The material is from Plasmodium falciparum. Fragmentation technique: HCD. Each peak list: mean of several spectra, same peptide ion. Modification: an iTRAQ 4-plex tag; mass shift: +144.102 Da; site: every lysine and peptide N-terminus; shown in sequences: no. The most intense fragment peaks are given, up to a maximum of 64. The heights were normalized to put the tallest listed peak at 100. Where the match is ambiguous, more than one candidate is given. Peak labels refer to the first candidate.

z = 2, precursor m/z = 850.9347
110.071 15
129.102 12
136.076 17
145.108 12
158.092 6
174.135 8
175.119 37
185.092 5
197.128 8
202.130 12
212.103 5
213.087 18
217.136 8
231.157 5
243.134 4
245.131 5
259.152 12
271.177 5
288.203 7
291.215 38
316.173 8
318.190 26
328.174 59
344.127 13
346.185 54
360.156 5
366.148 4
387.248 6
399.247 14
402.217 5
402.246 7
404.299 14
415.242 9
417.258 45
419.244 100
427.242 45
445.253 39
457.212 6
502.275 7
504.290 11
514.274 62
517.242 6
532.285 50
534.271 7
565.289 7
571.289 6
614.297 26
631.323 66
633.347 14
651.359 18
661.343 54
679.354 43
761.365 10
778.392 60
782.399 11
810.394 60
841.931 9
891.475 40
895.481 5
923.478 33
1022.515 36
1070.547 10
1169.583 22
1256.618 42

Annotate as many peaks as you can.
175.12	y1 +R
288.20	y2 +L
419.24	y3 +M
534.27	y4 +D
631.32	y5 +P
778.39	y6 +F
891.48	y7 +I
1022.52	y8 +M
1169.58	y9 +F
1256.62	y10 +S
202.13	b1 +G
259.15	b2 +G
346.19	b3 +S
445.25	b4 +V
532.29	b5 +S
679.35	b6 +F
810.39	b7 +M
923.48	b8 +I
1070.55	b9 +F
158.09	y1-NH3
271.18	y2-NH3
402.22	y3-NH3
517.24	y4-NH3
614.30	y5-NH3
761.37	y6-NH3
328.17	b3-H2O
427.24	b4-H2O
514.27	b5-H2O
661.34	b6-H2O
174.14	a1
231.16	a2
318.19	a3
417.26	a4
504.29	a5
651.36	a6
782.40	a7
895.48	a8
841.93	prec-H2O²⁺
185.09	int(PD-CO)
213.09	int(PD)
217.14	int(MI-CO)
245.13	int(MI)
344.13	int(PDM)
360.16	int(FPD)
366.15	int(SFM)
457.21	int(PDML)
145.11	cleaved tag

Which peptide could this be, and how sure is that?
{"GGSVSFMIFPDMLR": "99%"}

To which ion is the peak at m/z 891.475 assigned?
For m/z 891.475, the assignment is y7: the last 7 residues (IFPDMLR), charge 1+.

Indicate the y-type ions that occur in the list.
y1, y2, y3, y4, y5, y6, y7, y8, y9 and y10.

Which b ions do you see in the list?
b1, b2, b3, b4, b5, b6, b7, b8 and b9.